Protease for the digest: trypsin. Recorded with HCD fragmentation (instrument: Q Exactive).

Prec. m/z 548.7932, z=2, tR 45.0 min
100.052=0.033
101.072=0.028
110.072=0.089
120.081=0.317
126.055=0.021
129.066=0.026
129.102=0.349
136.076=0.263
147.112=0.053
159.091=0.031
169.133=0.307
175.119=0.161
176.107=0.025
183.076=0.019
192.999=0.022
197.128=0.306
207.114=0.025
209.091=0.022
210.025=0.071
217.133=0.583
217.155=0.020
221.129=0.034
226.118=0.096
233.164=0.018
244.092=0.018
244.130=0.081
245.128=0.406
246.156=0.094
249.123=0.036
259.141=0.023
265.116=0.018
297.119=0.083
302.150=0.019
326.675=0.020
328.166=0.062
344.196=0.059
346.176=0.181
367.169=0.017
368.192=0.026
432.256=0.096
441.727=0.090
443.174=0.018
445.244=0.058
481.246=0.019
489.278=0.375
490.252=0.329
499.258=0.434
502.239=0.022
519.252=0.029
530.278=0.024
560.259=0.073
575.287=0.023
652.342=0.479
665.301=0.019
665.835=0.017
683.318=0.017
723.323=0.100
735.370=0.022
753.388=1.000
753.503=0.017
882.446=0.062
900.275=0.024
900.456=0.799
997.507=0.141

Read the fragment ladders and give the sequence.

Precursor m/z 548.7932 at 2+ works out to 1095.572 Da neutral mass.

y series, C-terminal end first, starting from the mass of water plus a proton (19.018):
y1 175.119: +156.101 = R
y ion 432.256: +257.137 = a gap that could be E + K, or R + T
y ion 489.278: +57.022 = G
y ion 652.342: +163.064 = Y
y ion 753.388: +101.046 = T
y ion 900.456: +147.068 = F
y ion 997.507: +97.051 = P
From the last y ion up to MH+: 99.07 = V

The b series is read from the N-terminus and starts from a proton (1.007):
b2 197.128: +196.121 = a gap that could be P + V
b3 344.196: +147.068 = F
b4 445.244: +101.048 = T

Partial sequence: VPFTYG[gap 257.137]R.

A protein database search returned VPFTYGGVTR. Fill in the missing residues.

The gap of 257.137 is GVT, calculated 257.138.
Its calculated mass is 1095.571 Da, and the precursor gives 1095.572.

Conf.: 0.99
Fragment annotation: 175.119 y1; 432.256 y4; 489.278 y5; 652.342 y6; 326.675 y6++; 753.388 y7; 900.456 y8; 997.507 y9; 499.258 y9++; 197.128 b2; 344.196 b3; 445.244 b4; 259.141 y2-NH3; 368.192 y7-H2O++; 882.446 y8-H2O; 441.727 y8-H2O++; 490.252 y9-H2O++; 169.133 a2; 217.133 internal-PF-CO; 221.129 internal-FT-CO; 245.128 internal-PF; 249.123 internal-FT; 265.116 internal-TY; 328.166 internal-PFT-H2O; 346.176 internal-PFT; 120.081 imm F; 136.076 imm Y